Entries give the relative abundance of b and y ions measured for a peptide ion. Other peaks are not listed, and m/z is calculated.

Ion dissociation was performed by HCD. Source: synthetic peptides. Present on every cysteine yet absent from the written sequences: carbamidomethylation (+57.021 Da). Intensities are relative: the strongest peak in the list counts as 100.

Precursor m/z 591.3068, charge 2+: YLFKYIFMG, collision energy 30
207.080  100 = y2
277.155  69 = b2
354.148  13 = y3
424.223  35 = b3
467.232  4 = y4
488.271  3 = b7++
552.318  67 = b4
630.296  3 = y5
715.381  28 = b5
758.391  14 = y6
828.465  65 = b6
905.459  58 = y7
975.534  92 = b7
1018.543  8 = y8

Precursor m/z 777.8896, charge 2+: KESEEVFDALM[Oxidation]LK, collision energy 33
147.113  81 = y1
258.145  38 = b2
260.197  100 = y2
407.232  67 = y3
474.219  14 = b4
482.717  12 = b8++
518.235  19 = b9++
520.316  21 = y4
591.353  40 = y5
603.262  26 = b5
702.330  36 = b6
706.380  19 = y6
849.399  21 = b7
853.449  50 = y7
952.517  19 = y8
964.426  38 = b8
1035.463  62 = b9
1081.560  17 = y9
1148.547  48 = b10
1295.582  21 = b11
1297.634  33 = y11
1408.667  10 = b12
1426.677  17 = y12

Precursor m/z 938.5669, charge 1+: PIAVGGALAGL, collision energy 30
211.144  32 = b2
282.181  100 = b3
381.250  57 = b4
438.271  14 = b5
495.293  21 = b6
558.325  7 = y7
566.330  95 = b7
657.393  8 = y8
679.414  58 = b8
750.451  36 = b9
807.472  7 = b10

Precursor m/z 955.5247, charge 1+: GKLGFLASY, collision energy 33
182.081  14 = y1
186.124  51 = b2
269.113  20 = y2
299.208  33 = b3
340.150  14 = y3
356.229  27 = b4
503.298  100 = b5
616.382  91 = b6
687.419  90 = b7
774.451  36 = b8

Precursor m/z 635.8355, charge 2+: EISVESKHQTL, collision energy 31
132.102  9 = y1
233.150  15 = y2
243.134  31 = b2
330.166  13 = b3
421.722  9 = y7++
498.267  45 = y4
514.772  40 = y9++
519.764  9 = b9++
570.288  9 = b10++
571.314  11 = y10++
626.362  9 = y5
713.394  36 = y6
842.437  75 = y7
941.505  25 = y8
1028.537  100 = y9
1038.521  7 = b9

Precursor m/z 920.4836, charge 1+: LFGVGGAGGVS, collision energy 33
205.118  6 = y2
261.160  56 = b2
262.140  3 = y3
318.181  100 = b3
417.250  6 = b4
447.220  6 = y6
474.271  5 = b5
504.241  21 = y7
531.293  7 = b6
602.330  9 = b7
659.351  6 = b8
660.331  8 = y9
716.373  14 = b9
807.400  4 = y10
815.441  6 = b10

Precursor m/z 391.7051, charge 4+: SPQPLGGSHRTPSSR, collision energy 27
175.119  2 = y1
185.092  6 = b2
280.819  3 = y7+++
309.830  2 = y8+++
313.151  3 = b3
328.837  3 = y9+++
347.844  8 = y10+++
349.183  1 = y3
352.196  4 = y6++
385.539  4 = y11+++
410.203  6 = b4
417.890  44 = y12+++
420.725  9 = y7++
446.236  5 = y4
464.241  6 = y8++
492.752  12 = y9++
492.927  1 = y14+++
521.263  100 = y10++
547.283  3 = y5
577.805  41 = y11++
626.331  16 = y12++

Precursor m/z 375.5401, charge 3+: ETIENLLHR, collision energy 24
156.593  3 = y2++
175.119  23 = y1
213.135  5 = y3++
231.098  3 = b2
269.677  12 = y4++
312.178  61 = y2
326.698  39 = y5++
391.219  100 = y6++
425.262  64 = y3
447.761  58 = y7++
498.285  5 = y8++
538.346  24 = y4
652.389  33 = y5
781.432  23 = y6